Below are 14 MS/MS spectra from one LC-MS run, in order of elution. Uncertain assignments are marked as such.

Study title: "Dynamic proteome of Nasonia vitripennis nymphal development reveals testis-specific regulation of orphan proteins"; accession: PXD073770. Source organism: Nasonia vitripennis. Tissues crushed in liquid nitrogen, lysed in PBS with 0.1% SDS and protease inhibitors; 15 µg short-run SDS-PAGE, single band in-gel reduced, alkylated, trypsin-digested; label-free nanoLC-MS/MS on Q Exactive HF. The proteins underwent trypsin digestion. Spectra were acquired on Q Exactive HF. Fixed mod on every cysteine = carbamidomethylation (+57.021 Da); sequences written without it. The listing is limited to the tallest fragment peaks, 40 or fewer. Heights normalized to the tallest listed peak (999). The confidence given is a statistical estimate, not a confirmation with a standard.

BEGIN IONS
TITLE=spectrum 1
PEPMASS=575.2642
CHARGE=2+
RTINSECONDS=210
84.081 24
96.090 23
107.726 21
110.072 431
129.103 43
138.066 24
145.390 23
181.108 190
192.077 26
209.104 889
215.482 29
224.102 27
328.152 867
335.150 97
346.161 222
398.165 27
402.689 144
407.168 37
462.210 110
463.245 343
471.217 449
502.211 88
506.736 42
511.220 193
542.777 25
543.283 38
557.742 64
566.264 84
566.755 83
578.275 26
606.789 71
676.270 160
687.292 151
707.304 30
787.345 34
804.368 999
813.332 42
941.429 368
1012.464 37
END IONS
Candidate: HAHPEDCRK
Probability correct: 0.99
Theoretical neutral mass: 1148.5145 Da | Matched intensity: 85% | Cleavages seen: 6 of 8
Fragment annotation:
84.081: imm. K-NH3
110.072: imm. H
129.103: y1-H2O
181.108: a2
209.104: b2
328.152: b3-H2O
346.161: b3
402.689: y6++
462.210: y7-H2O++
463.245: y3
471.217: y7++
502.211: b8++
506.736: y8++
566.264: precursor-H2O++
566.755: precursor-NH3++
578.275: y4
687.292: b6
787.345: y6-NH3
804.368: y6
941.429: y7
1012.464: y8

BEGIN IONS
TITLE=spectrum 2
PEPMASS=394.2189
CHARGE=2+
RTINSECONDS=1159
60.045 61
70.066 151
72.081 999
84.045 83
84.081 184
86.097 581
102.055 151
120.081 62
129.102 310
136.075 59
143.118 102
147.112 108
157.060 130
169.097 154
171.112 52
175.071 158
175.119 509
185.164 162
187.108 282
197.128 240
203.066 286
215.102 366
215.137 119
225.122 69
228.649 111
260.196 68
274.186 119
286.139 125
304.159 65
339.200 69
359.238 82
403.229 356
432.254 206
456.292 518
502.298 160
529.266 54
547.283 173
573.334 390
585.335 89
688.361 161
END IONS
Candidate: VDAVVER
Probability correct: 0.99
Theoretical neutral mass: 786.4236 Da | Matched intensity: 47% | Cleavages seen: 6 of 6
Fragment annotation:
72.081: imm. V
84.045: imm. E-H2O
102.055: imm. E
143.118: internal AV-CO
171.112: internal AV
175.119: y1
187.108: a2
215.102: b2
286.139: b3
304.159: y2
403.229: y3
502.298: y4
573.334: y5
688.361: y6

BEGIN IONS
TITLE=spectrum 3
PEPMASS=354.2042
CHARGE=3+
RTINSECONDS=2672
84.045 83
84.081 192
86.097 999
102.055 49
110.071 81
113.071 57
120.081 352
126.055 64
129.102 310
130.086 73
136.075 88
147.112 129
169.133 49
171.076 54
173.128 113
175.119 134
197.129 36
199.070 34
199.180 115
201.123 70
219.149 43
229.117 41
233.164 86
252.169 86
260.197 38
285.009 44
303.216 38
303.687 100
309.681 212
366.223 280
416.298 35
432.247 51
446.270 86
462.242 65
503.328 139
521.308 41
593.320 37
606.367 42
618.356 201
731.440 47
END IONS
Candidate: ESIIDSLKR
Probability correct: 0.99
Theoretical neutral mass: 1059.5924 Da | Matched intensity: 57% | Cleavages seen: 6 of 8
Fragment annotation:
84.045: imm. E-H2O
84.081: imm. K-NH3
86.097: imm. L/I
102.055: a1
173.128: internal SI-CO
175.119: y1
199.070: b2-H2O
201.123: internal SI
229.117: internal ID
252.169: y4++
303.216: y2
309.681: y5++
366.223: y6++
416.298: y3
503.328: y4
618.356: y5
731.440: y6

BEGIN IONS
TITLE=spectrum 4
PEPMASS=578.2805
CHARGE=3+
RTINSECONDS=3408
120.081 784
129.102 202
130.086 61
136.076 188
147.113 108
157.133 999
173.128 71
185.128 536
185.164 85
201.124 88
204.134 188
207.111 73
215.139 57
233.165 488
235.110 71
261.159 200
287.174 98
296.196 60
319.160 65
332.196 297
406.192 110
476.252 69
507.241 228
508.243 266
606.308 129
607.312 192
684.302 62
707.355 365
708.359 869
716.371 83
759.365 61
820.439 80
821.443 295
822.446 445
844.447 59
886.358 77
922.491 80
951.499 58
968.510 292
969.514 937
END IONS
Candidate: ETLPHVGISDFCETK
Probability correct: 0.60
Fragment annotation:
120.081: imm. F
129.102: y1-H2O
130.086: y1-NH3
147.113: y1
684.302: y5
716.371: b7-H2O
886.358: y7

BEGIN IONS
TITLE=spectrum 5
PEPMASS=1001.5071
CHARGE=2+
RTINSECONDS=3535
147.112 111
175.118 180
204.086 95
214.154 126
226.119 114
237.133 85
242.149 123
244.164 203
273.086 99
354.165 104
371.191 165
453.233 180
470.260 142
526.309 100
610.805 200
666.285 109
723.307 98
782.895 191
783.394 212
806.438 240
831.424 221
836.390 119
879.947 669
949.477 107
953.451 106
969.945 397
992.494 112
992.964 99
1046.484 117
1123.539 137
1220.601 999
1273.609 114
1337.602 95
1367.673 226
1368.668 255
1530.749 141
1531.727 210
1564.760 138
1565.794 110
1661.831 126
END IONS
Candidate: HVSPFQGVISGSNTAIMEK
Probability correct: 0.60
Fragment annotation:
147.112: y1
237.133: b2
782.895: y15-NH3++
783.394: y15-NH3++ isotope
831.424: y16-NH3++
992.494: precursor-H2O++
1564.760: y15-NH3
1661.831: y16-NH3

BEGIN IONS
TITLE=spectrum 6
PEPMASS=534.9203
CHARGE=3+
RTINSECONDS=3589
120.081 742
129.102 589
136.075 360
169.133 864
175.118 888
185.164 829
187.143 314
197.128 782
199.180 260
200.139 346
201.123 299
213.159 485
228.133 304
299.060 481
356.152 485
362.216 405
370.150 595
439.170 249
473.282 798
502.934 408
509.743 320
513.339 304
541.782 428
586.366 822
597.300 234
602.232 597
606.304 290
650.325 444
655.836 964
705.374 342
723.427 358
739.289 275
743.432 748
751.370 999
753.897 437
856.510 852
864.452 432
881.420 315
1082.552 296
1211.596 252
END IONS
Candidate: HWDYHLTDFVNR
Probability correct: 0.99
Theoretical neutral mass: 1601.7375 Da | Matched intensity: 28% | Cleavages seen: 6 of 11
Fragment annotation:
120.081: imm. F
136.075: imm. Y
175.118: y1
370.150: b5++
439.170: b3
602.232: b4
650.325: y5
739.289: b5
751.370: y6
864.452: y7

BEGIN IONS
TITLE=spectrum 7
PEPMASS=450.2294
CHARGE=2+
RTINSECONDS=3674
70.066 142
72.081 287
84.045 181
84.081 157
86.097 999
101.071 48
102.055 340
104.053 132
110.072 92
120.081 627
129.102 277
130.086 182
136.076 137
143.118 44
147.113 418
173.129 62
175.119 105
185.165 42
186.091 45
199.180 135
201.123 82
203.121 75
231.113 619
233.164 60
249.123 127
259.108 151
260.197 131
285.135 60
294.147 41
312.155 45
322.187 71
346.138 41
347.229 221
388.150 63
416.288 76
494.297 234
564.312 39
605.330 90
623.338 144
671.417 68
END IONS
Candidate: EFEFSIK
Probability correct: 0.99
Theoretical neutral mass: 898.4436 Da | Matched intensity: 65% | Cleavages seen: 5 of 6
Fragment annotation:
84.045: imm. E-H2O
84.081: imm. K-NH3
86.097: imm. L/I
102.055: a1
120.081: imm. F
129.102: y1-H2O
130.086: y1-NH3
147.113: y1
173.129: internal SI-CO
201.123: internal SI
249.123: a2
259.108: b2-H2O
260.197: y2
347.229: y3
388.150: b3-H2O
494.297: y4
605.330: y5-H2O
623.338: y5

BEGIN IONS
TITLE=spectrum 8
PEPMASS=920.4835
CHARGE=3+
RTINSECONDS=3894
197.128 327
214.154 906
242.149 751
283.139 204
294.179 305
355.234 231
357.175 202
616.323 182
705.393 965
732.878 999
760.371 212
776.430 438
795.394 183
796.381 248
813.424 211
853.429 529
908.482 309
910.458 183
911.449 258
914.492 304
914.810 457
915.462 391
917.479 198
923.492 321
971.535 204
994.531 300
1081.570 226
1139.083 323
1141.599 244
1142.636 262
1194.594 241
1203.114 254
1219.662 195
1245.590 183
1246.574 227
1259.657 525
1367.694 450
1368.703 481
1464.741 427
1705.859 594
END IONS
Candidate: QIIQDQSLKPGSPPEFAFAPGKEFK
Probability correct: 0.99
Theoretical neutral mass: 2758.4330 Da | Matched intensity: 82% | Cleavages seen: 15 of 24
Fragment annotation:
214.154: a2
242.149: b2
294.179: y2
355.234: b3
357.175: internal IQD
705.393: y6
732.878: y13++
776.430: y7
795.394: b7-H2O
796.381: b7-NH3
813.424: b7
853.429: y16++
908.482: b8-H2O
910.458: b17-NH3++
914.492: precursor-H2O+++
914.810: precursor-NH3+++
917.479: y17++
923.492: y8
994.531: y9
1081.570: y20++
1139.083: y21++
1141.599: y10
1194.594: y22-NH3++
1203.114: y22++
1259.657: y23++
1367.694: y12
1368.703: y12 isotope
1464.741: y13
1705.859: y16

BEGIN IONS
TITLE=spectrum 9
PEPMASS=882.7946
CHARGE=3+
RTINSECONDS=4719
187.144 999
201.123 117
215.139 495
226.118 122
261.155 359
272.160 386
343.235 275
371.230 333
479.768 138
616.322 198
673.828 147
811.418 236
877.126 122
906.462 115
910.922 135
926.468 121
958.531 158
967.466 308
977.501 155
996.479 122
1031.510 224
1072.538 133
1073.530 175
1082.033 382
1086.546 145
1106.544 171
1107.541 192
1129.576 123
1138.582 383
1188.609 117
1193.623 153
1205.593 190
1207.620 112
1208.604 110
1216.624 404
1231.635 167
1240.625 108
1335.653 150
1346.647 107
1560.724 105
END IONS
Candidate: TIGVITKLDLMDDGTDARDILENK
Probability correct: 0.99
Theoretical neutral mass: 2645.3582 Da | Matched intensity: 77% | Cleavages seen: 12 of 23
Fragment annotation:
187.144: a2
215.139: b2
261.155: y2
272.160: b3
343.235: a4
371.230: b4
479.768: y8++
616.322: y11++
673.828: y12++
811.418: y22+++
877.126: precursor-NH3+++
910.922: y16++
958.531: y8
967.466: y17++
1031.510: y18++
1072.538: b20++
1073.530: y19-NH3++
1082.033: y19++
1129.576: y20-H2O++
1138.582: y20++
1193.623: b22++
1207.620: y22-H2O++
1216.624: y22++
1231.635: y11
1346.647: y12

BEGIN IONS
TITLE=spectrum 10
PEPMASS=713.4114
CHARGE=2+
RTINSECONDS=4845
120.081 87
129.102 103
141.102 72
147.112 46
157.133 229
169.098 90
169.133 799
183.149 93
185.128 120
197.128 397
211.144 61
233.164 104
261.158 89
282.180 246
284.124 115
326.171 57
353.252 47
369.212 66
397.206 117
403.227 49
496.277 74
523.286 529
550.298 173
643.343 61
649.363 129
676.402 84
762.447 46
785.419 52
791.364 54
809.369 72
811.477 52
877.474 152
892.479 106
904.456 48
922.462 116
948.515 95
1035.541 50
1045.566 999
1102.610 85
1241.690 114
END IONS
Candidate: ALPVPADIVFAANK
Probability correct: 0.99
Theoretical neutral mass: 1424.8028 Da | Matched intensity: 84% | Cleavages seen: 11 of 13
Fragment annotation:
120.081: imm. F
129.102: y1-H2O
141.102: internal PA-CO
147.112: y1
157.133: a2
169.098: internal PA
169.133: internal PV-CO
183.149: internal LP-CO
185.128: b2
197.128: internal PV
211.144: internal LP
261.158: y2
282.180: b3
284.124: internal PAD
397.206: internal PADI
403.227: y4
496.277: internal PADIV
523.286: y10++
550.298: y5
643.343: internal PADIVF
649.363: y6
762.447: y7
877.474: y8
948.515: y9
1045.566: y10
1241.690: y12

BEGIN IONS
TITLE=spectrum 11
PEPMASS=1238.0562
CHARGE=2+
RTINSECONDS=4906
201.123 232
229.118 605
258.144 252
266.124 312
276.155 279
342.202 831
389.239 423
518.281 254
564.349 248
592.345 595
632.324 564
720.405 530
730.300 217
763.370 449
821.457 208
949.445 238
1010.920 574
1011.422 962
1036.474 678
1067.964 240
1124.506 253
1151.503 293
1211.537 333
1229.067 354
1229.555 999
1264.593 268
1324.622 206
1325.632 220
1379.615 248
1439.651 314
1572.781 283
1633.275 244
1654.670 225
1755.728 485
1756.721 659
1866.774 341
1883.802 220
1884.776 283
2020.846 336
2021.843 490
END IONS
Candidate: EVLIHQTCDDIDSWMNELEK
Probability correct: 0.99
Theoretical neutral mass: 2474.1094 Da | Matched intensity: 90% | Cleavages seen: 16 of 19
Fragment annotation:
201.123: a2
229.118: b2
258.144: y2-H2O
266.124: internal HQ
276.155: y2
342.202: b3
389.239: y3
518.281: y4
564.349: a5
592.345: b5
632.324: y5
720.405: b6
763.370: y6
821.457: b7
949.445: y7
1010.920: y16++
1011.422: y16++ isotope
1036.474: y8
1151.503: y9
1211.537: b10
1229.067: precursor-H2O++
1229.555: precursor-NH3++
1264.593: y10
1324.622: b11
1325.632: b11 isotope
1379.615: y11
1439.651: b12
1654.670: y13
1755.728: y14
1756.721: y14 isotope
1866.774: y15-NH3
1883.802: y15
2020.846: y16
2021.843: y16 isotope

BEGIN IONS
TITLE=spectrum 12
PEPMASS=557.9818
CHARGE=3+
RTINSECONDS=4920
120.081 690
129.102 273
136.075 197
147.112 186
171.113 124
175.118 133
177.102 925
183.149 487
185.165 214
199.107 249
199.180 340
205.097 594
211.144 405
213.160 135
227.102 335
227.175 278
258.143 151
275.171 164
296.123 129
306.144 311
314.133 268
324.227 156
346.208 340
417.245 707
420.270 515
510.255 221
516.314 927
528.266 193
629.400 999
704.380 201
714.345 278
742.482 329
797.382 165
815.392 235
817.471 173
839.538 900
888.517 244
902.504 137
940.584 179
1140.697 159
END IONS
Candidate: GFTPESLTPLIVAAQK
Probability correct: 0.99
Theoretical neutral mass: 1670.9243 Da | Matched intensity: 89% | Cleavages seen: 12 of 15
Fragment annotation:
120.081: imm. F
129.102: y1-H2O
147.112: y1
171.113: internal VA
177.102: a2
183.149: internal PL-CO
185.165: internal IV-CO
199.107: internal TP
199.180: internal LI-CO
205.097: b2
211.144: internal PL
213.160: internal IV
227.102: internal PE
227.175: internal LI
258.143: y2-NH3
275.171: y2
296.123: internal PES-H2O
306.144: b3
314.133: internal PES
324.227: internal PLI
346.208: y3
417.245: y4
420.270: y8++
516.314: y5
528.266: internal PESLT
629.400: y6
714.345: b7-H2O
742.482: y7
815.392: b8-H2O
839.538: y8
940.584: y9
1140.697: y11

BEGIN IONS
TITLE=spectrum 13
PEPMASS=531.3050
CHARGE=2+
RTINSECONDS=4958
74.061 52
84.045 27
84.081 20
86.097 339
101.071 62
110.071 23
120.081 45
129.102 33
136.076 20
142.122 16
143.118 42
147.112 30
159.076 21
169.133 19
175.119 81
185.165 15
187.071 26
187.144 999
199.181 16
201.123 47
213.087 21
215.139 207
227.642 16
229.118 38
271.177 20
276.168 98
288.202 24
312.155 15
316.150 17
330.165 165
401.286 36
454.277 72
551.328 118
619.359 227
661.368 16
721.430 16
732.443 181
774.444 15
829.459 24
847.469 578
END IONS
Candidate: TLDLSMILR
Probability correct: 0.99
Theoretical neutral mass: 1060.5951 Da | Matched intensity: 80% | Cleavages seen: 6 of 8
Fragment annotation:
74.061: a1
86.097: imm. L/I
175.119: y1
187.144: a2
201.123: internal LS
215.139: b2
229.118: internal LD
271.177: y2-NH3
288.202: y2
312.155: b3-H2O
316.150: internal DLS
330.165: b3
401.286: y3
619.359: y5
732.443: y6
829.459: y7-H2O
847.469: y7

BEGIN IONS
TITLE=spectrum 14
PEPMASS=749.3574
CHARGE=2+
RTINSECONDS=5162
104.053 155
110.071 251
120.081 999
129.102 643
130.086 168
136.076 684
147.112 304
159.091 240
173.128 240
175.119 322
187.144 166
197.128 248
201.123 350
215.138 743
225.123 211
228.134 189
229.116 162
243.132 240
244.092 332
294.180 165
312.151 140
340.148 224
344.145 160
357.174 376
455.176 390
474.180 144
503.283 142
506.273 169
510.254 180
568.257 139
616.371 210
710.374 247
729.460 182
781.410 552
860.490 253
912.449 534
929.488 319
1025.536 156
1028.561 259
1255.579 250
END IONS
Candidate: ELDDLMASLSEFK
Probability correct: 0.99
Theoretical neutral mass: 1496.7069 Da | Matched intensity: 61% | Cleavages seen: 8 of 12
Fragment annotation:
104.053: imm. M
120.081: imm. F
129.102: y1-H2O
130.086: y1-NH3
147.112: y1
173.128: internal SL-CO
201.123: internal SL
215.138: a2
225.123: b2-H2O
229.116: internal LD
243.132: b2
294.180: y2
340.148: b3-H2O
344.145: internal LDD
455.176: b4-H2O
510.254: y4
568.257: b5-H2O
710.374: y6
781.410: y7
912.449: y8
1025.536: y9
1255.579: y11